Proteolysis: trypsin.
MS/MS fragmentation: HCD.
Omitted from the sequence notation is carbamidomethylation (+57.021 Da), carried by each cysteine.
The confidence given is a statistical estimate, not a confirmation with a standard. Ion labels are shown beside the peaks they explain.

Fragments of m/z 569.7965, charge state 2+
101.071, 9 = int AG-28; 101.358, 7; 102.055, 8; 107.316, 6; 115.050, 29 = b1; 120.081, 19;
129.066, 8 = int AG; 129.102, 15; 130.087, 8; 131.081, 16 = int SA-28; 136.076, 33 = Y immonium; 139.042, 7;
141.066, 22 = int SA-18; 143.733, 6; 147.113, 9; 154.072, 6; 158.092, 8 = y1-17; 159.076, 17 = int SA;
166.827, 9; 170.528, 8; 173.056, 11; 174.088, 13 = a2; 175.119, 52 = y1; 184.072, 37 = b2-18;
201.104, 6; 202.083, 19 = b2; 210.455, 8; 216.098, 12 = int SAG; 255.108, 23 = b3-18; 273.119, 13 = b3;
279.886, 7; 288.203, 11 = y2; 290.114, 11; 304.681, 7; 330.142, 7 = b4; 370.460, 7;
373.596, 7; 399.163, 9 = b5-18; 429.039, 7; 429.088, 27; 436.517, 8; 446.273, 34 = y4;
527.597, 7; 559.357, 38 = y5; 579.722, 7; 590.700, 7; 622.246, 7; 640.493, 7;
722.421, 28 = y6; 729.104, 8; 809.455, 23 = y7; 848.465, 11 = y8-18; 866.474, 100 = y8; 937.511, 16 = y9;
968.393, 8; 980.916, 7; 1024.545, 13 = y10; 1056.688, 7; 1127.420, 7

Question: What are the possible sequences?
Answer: (carb)-ASAGSYISALR
Certainty: 0.99
Runners-up: none

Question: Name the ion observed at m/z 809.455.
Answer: Peak m/z 809.455 -> y7: the last 7 residues (SYISALR), charge 1+.

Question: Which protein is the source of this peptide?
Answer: Proteasome subunit beta type-8 (PSMB8, P28062), residues 92 to 102.